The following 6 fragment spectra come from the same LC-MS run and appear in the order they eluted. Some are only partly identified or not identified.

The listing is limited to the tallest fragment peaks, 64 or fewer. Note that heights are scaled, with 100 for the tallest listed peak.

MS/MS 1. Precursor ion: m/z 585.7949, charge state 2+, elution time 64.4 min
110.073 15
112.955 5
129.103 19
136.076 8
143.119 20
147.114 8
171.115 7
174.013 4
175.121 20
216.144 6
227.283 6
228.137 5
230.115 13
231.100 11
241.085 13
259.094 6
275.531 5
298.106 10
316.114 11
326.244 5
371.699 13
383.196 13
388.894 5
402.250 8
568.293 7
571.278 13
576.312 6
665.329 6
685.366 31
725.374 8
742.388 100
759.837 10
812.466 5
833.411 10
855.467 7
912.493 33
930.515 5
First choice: EEGIGPE[Carbamidomethyl]NLR
P(correct): 0.75
Interpreted peaks: 143.119 = internal-GI-CO, 171.115 = internal-GI, 175.121 = y1, 228.137 = internal-NL, 231.100 = a2, 241.085 = b2-H2O, 259.094 = b2, 298.106 = b3-H2O, 316.114 = b3, 371.699 = y6²⁺, 402.250 = y3, 571.278 = y4-NH3, 685.366 = y5, 725.374 = y6-NH3, 742.388 = y6, 855.467 = y7, 912.493 = y8

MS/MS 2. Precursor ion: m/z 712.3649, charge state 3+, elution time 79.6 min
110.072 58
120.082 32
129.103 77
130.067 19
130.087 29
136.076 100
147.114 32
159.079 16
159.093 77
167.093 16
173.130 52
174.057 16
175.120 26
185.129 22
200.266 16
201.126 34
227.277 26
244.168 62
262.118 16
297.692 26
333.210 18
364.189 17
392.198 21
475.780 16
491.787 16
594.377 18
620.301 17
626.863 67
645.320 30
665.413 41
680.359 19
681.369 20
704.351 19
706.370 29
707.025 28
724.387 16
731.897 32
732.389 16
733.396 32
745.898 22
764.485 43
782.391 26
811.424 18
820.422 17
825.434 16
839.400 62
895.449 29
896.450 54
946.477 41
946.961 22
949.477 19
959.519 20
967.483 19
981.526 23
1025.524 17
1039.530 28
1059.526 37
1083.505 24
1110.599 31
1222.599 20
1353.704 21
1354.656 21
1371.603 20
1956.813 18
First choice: RIPVQAVW[Dioxidation]AGWGHASENPK
P(correct): 0.75
Alternative assignments: RIPVQAVWAGW[Dioxidation]GHASENPK (confidence 0.10)
Positional isomers that this scan does not fully resolve.
Interpreted peaks under the best match: 110.072 = imm(H), 129.103 = y1-H2O, 130.087 = y1-NH3, 147.114 = y1, 159.093 = imm(W), 175.120 = b3-H2O²⁺, 244.168 = y2, 297.692 = b5²⁺, 333.210 = b6²⁺, 491.787 = b8²⁺, 594.377 = b5, 645.320 = y6, 665.413 = b6, 706.370 = precursor-H2O³⁺, 745.898 = b13²⁺, 764.485 = b7, 782.391 = y7, 839.400 = y8, 946.477 = b17²⁺, 1110.599 = b10, 1353.704 = b12, 1371.603 = y12

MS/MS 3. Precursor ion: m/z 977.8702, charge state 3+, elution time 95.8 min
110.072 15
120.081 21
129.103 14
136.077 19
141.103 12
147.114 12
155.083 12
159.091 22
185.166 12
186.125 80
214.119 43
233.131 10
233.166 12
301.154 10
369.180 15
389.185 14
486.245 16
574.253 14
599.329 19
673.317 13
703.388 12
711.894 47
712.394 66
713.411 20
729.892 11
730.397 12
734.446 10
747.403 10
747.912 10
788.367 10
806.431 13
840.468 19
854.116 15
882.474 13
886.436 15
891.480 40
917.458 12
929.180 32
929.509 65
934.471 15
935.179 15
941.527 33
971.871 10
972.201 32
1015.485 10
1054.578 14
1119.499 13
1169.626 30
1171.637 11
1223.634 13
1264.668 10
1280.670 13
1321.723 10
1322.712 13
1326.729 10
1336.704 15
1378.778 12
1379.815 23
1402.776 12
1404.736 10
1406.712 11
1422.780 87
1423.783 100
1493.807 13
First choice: RIPVQAVWAGWGHASENPKLPELLLK plus a sodium ion in place of a proton (+21.982 Da), site not determined
P(correct): 0.35
Interpreted peaks: 110.072 = imm(H), 129.103 = y1-H2O, 147.114 = y1, 159.091 = imm(W), 729.892 = b13²⁺, 730.397 = b13²⁺ iso1, 971.871 = precursor-H2O³⁺, 972.201 = precursor-NH3³⁺, 1169.626 = y21²⁺, 1223.634 = b22²⁺, 1321.723 = b12, 1322.712 = y24-H2O²⁺, 1336.704 = b24²⁺, 1402.776 = y12

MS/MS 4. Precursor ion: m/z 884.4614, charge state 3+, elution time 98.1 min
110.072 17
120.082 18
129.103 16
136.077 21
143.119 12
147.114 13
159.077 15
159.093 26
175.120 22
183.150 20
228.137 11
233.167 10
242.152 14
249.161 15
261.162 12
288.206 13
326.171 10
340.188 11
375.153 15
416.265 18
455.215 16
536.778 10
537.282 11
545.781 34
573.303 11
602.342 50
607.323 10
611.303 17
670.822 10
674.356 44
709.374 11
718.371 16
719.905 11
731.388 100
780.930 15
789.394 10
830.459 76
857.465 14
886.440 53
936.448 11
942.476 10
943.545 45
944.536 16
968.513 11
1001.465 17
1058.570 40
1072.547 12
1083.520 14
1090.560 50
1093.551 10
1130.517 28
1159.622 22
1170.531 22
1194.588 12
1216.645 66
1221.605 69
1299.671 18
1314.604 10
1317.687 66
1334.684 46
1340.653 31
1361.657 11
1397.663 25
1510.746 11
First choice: LQVEHPVTE[Carbamidomethyl]MITGTDLVEWQLR
P(correct): 0.65
Interpreted peaks: 110.072 = imm(H), 159.077 = internal-TG, 159.093 = imm(W), 175.120 = y1, 228.137 = internal-QV, 242.152 = b2, 288.206 = y2, 375.153 = internal-TGTD, 416.265 = y3, 536.778 = b9-H2O²⁺, 537.282 = b9-H2O²⁺ iso1, 545.781 = b9²⁺, 602.342 = y4, 607.323 = b5, 611.303 = b10²⁺, 709.374 = b12-H2O²⁺, 718.371 = b12²⁺, 731.388 = y5, 830.459 = y6, 943.545 = y7, 1058.570 = y8, 1072.547 = b9-H2O, 1090.560 = b9, 1159.622 = y9, 1216.645 = y10, 1221.605 = b10, 1299.671 = y11-H2O, 1317.687 = y11, 1334.684 = b11

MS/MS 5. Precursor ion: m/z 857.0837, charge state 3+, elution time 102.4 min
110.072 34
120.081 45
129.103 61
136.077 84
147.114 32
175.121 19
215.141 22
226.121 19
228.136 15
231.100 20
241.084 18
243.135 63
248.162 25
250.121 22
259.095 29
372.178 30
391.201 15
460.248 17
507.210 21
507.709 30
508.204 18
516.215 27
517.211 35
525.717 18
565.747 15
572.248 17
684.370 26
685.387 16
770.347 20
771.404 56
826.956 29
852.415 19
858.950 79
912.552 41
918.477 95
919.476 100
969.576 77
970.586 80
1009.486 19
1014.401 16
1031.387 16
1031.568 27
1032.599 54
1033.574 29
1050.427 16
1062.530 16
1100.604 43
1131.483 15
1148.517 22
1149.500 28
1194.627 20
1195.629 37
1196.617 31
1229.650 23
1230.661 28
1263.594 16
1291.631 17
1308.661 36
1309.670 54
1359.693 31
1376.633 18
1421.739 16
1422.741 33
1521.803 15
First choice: EENKSDMNTVLNYIFSHAQ[Deamidated]VTK
P(correct): 0.85
Precursor mass error: +4.9 ppm; Explained intensity: 42%; Bond coverage: 10 of 21; Protein: Acetyl-CoA carboxylase 1 (ACACA, Q13085)
Interpreted peaks: 110.072 = imm(H), 120.081 = imm(F), 129.103 = y1-H2O, 136.077 = imm(Y), 147.114 = y1, 231.100 = a2, 241.084 = b2-H2O, 248.162 = y2, 259.095 = b2, 391.201 = internal-LNY, 516.215 = b9-H2O²⁺, 565.747 = b10-H2O²⁺, 684.370 = y6, 771.404 = y7, 918.477 = y8, 919.476 = y8 iso1, 1031.568 = y9, 1131.483 = b10-NH3, 1194.627 = y10, 1291.631 = y11-NH3, 1308.661 = y11, 1309.670 = y11 iso1, 1421.739 = y12

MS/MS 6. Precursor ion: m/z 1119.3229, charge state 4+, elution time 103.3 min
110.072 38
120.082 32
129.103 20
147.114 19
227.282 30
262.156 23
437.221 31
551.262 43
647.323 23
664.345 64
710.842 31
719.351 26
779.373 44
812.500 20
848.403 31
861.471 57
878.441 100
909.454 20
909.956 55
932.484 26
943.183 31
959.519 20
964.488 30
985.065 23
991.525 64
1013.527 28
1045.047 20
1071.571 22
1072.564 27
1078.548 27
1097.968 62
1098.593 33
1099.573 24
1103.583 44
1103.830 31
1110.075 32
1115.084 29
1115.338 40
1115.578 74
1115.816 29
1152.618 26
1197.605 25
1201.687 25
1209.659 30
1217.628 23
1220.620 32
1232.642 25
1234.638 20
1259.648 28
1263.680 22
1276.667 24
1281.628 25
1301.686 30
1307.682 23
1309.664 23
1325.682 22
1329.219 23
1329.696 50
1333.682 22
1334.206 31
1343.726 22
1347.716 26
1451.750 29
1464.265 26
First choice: LGEHNIDVLEGNEQFINAAKIITHPN[Ammonia-loss]FNGNTLDNDIM[Oxidation]LIK
P(correct): 0.10
Alternative assignments: LGEHNIDVLEGNEQFINAAKIITHPNFN[Ammonia-loss]GNTLDNDIM[Oxidation]LIK (confidence 0.10); LGEHNIDVLEGNEQFINAAKIITHPNFNGN[Ammonia-loss]TLDNDIM[Oxidation]LIK (confidence 0.10); LGEHNIDVLEGNEQFINAAKIITHPNFNGNTLDN[Ammonia-loss]DIM[Oxidation]LIK (confidence 0.10)
Positional isomers that this scan does not fully resolve.
Interpreted peaks under the best match: 110.072 = imm(H), 120.082 = imm(F), 129.103 = y1-H2O, 147.114 = y1, 437.221 = b4, 551.262 = b5, 647.323 = b6-NH3, 664.345 = b6, 710.842 = b13²⁺, 779.373 = b7, 848.403 = b15²⁺, 878.441 = b8, 909.454 = y16²⁺, 991.525 = b9, 1072.564 = y9-H2O, 1232.642 = y33³⁺, 1276.667 = y23²⁺, 1301.686 = y24-CH4SO²⁺, 1333.682 = y24²⁺

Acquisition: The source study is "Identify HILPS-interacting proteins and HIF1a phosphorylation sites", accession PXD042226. Species of origin: Homo sapiens. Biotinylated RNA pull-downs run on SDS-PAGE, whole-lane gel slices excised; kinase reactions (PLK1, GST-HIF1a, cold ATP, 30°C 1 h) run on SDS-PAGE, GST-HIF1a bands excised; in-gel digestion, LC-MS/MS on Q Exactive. Experimental condition: material: RNA pull-down eluate; treatment: bait: biotinylated sense HILPS RNA. The proteins underwent trypsin digestion. Fragment spectra were generated by HCD and measured on Q Exactive.